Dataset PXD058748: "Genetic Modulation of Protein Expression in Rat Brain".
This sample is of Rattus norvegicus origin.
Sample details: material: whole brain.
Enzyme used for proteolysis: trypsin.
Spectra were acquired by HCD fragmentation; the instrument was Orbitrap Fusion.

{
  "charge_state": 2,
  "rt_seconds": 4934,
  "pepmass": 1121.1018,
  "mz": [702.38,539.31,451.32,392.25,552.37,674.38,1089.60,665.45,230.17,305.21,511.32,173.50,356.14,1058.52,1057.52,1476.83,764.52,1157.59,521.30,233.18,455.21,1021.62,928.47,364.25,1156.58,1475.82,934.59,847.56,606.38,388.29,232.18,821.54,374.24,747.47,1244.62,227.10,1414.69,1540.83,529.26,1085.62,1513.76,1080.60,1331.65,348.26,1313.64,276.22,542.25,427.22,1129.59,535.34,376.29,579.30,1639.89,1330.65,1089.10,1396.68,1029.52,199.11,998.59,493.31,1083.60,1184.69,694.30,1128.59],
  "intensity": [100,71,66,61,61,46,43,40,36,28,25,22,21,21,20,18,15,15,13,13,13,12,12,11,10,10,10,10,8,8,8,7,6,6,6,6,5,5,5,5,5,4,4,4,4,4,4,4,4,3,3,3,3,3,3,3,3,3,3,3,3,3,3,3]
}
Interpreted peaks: y1 = 451.32 | y2 = 552.37 | y3 = 665.45 | y4 = 764.52 | y6 = 998.59 | y7 = 1085.62 | y8 = 1184.69 | b1 = 392.25 | b2 = 539.31 | b3 = 702.38 | b5 = 928.47 | b6 = 1057.52 | b7 = 1156.58 | b9 = 1330.65 | y2-NH3 = 535.34 | y5-CH4SO = 847.56 | y6-CH4SO = 934.59 | y7-CH4SO = 1021.62 | y11-CH4SO = 1475.82 | b2-H2O = 521.30 | a1 = 364.25 | a2 = 511.32 | a3 = 674.38 | a6 = 1029.52 | a7 = 1128.59 | precursor-CH4SO^2 = 1089.10 | internal PE-CO = 199.11 | internal PE = 227.10 | internal PEE = 356.14 | internal PEEV = 455.21 | internal PEEVS = 542.25 | tag ion = 305.21 | b6 M+1 = 1058.52 | a7 M+1 = 1129.59 | b9 M+1 = 1331.65 | y11-CH4SO M+1 = 1476.83
Best hit: [+304.2071]-SFYPEEVSSM[+15.9949]VLTK[+304.2071]
Chance of being right: 0.99
Modifications: a TMTpro tag on the N-terminus, oxidation on M10 and a TMTpro tag on K14
Monoisotopic mass: 2240.1896 Da
Observed mass: 2240.189 Da
Order not fixed by the main ion series: P4-E5